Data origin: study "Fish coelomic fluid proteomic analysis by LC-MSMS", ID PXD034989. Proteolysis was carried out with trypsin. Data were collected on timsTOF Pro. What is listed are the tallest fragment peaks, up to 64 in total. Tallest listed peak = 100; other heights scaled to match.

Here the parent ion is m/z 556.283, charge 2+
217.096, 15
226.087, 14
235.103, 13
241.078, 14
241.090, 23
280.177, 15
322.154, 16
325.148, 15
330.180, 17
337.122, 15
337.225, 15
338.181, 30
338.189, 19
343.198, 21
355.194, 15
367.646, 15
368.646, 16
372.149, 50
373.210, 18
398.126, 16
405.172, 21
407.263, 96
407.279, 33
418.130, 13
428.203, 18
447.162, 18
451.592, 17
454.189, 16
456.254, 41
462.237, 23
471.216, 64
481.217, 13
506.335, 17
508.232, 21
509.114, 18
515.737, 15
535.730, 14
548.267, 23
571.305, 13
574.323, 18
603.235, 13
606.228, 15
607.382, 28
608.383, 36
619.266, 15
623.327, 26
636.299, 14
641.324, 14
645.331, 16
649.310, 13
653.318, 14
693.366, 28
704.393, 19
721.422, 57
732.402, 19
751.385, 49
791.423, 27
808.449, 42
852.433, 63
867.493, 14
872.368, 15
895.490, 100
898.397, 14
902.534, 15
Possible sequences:
1) DTSSNTVFLK, probability 99%
Explained intensity: 26% | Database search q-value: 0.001 | Measured neutral mass: 1110.551 Da
Annotated peaks:
217.096, 15 <?>
226.087, 14 <?>
235.103, 13 <?>
241.078, 14 <?>
241.090, 23 <?>
280.177, 15 <?>
322.154, 16 <?>
325.148, 15 <?>
330.180, 17 <?>
337.122, 15 <?>
337.225, 15 <?>
338.181, 30 <?>
338.189, 19 <?>
343.198, 21 <?>
355.194, 15 <?>
367.646, 15 <?>
368.646, 16 <?>
372.149, 50 <?>
373.210, 18 <?>
398.126, 16 <?>
405.172, 21 <?>
407.263, 96 <y3>
407.279, 33 <?>
418.130, 13 <?>
428.203, 18 <?>
447.162, 18 <?>
451.592, 17 <?>
454.189, 16 <?>
456.254, 41 <?>
462.237, 23 <?>
471.216, 64 <?>
481.217, 13 <?>
506.335, 17 <y4>
508.232, 21 <?>
509.114, 18 <?>
515.737, 15 <?>
535.730, 14 <?>
548.267, 23 <?>
571.305, 13 <?>
574.323, 18 <?>
603.235, 13 <?>
606.228, 15 <b6>
607.382, 28 <y5>
608.383, 36 <?>
619.266, 15 <?>
623.327, 26 <?>
636.299, 14 <?>
641.324, 14 <?>
645.331, 16 <?>
649.310, 13 <?>
653.318, 14 <?>
693.366, 28 <?>
704.393, 19 <y6-NH3>
721.422, 57 <y6>
732.402, 19 <?>
751.385, 49 <?>
791.423, 27 <y7-NH3>
808.449, 42 <y7>
852.433, 63 <?>
867.493, 14 <?>
872.368, 15 <?>
895.490, 100 <y8>
898.397, 14 <?>
902.534, 15 <?>